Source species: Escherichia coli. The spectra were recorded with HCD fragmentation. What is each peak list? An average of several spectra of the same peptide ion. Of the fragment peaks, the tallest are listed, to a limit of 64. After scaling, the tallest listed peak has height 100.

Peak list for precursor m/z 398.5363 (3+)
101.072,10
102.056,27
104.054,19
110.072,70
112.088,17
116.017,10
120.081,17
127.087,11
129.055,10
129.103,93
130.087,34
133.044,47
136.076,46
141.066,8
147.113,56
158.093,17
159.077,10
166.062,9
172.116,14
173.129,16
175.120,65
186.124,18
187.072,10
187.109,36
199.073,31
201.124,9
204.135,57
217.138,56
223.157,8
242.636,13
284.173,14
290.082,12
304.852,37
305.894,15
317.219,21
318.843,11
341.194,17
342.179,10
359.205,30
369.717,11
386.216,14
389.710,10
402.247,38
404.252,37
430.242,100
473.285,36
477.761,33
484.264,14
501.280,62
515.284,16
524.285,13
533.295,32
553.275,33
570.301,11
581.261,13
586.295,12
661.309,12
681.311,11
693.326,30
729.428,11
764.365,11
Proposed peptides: {"RTTAAC[Carbamidomethyl]ESLGK": "99%"}
PTMs: carbamidomethylation on C6; Calculated mass: 1192.5870 Da; Matched intensity: 53%; Cleavages seen: 8 of 10; Order taken from the database: R1-T3
Annotated peaks: 430.242 = b4; 129.103 = y1-H2O; 501.280 = b5; 204.135 = y2; 147.113 = y1; 133.044 = immonium C(cam); 402.247 = a4; 404.252 = y4; 473.285 = a5; 187.109 = y2-NH3; 130.087 = y1-NH3; 533.295 = y5; 693.326 = y6; 359.205 = b3; 102.056 = immonium E; 317.219 = y3; 186.124 = y2-H2O; 341.194 = b3-H2O; 112.088 = immonium R-NH3; 515.284 = y5-H2O; 661.309 = b6; 764.365 = y7; 342.179 = b3-NH3